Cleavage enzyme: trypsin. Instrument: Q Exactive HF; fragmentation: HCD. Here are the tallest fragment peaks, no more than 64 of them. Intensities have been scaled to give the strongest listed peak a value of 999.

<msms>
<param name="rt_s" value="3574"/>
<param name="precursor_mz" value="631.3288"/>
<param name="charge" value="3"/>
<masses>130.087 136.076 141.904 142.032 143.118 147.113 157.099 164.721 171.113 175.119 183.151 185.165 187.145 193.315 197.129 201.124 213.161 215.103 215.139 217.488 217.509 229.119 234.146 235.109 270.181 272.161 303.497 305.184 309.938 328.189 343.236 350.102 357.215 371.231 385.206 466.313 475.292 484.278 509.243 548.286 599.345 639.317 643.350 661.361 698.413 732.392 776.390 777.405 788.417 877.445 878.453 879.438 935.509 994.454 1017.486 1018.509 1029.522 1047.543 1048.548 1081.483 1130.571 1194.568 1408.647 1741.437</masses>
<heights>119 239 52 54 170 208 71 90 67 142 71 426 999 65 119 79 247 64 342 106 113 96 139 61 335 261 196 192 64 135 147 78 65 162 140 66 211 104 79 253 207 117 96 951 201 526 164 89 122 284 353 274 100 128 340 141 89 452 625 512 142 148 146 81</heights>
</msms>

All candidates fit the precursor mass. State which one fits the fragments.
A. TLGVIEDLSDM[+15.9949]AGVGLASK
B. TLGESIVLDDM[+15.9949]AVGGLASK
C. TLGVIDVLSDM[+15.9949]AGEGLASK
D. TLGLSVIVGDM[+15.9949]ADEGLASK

The peptide is TLGVIDVLSDM[+15.9949]AGEGLASK (C). Per candidate, the matched b and y ions number 8 for A, 6 for B, 16 for C and 6 for D.

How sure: firm, 99%
Assignments: 147.113 -> y1, 234.146 -> y2, 305.184 -> y3, 475.292 -> y5, 661.361 -> y7, 732.392 -> y8, 879.438 -> y9, 994.454 -> y10, 1081.483 -> y11, 1194.568 -> y12, 1408.647 -> y14, 215.139 -> b2, 272.161 -> b3, 371.231 -> b4, 599.345 -> b6, 698.413 -> b7, 130.087 -> y1-NH3, 201.124 -> y4-NH3^2+, 643.350 -> y7-H2O, 1017.486 -> y11-CH4SO, 1130.571 -> y12-CH4SO, 197.129 -> b2-H2O, 187.145 -> a2, 343.236 -> a4, 143.118 -> internal LG-CO, 157.099 -> internal GV, 171.113 -> internal LG, 185.165 -> internal VI-CO, 213.161 -> internal VI, 215.103 -> internal DV, 229.119 -> internal ID, 270.181 -> internal LGV, 328.189 -> internal VID, 350.102 -> internal SDM[+15.9949]